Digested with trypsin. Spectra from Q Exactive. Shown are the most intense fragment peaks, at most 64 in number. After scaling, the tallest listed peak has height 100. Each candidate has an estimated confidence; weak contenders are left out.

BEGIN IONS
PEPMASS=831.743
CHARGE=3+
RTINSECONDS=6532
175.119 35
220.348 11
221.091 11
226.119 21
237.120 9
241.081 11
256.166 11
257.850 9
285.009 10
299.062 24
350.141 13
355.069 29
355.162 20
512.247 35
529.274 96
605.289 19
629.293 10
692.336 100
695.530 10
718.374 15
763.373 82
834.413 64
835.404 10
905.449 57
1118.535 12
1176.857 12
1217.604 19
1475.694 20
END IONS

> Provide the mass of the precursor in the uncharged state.
By the relation M = (m/z − 1.00728) × 3, M is 2492.207 Da.

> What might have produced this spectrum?
YGELAAIGDEVVEELAAAYPQER
Est. probability: 99%

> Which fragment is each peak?
175.119 y1 +R, 529.274 y4 +PQE, 692.336 y5 +Y, 763.373 y6 +A, 834.413 y7 +A, 905.449 y8 +A, 221.091 b2 +YG, 605.289 b6, 718.374 b7 +I, 1118.535 b11, 1217.604 b12 +V, 1475.694 b14 +EE, 512.247 y4-17, 226.119 internal PQ, 256.166 internal LAA, 355.162 internal PQE

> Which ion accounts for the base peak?
That peak, m/z 692.336, is y5: the last 5 residues (YPQER), charge 1+.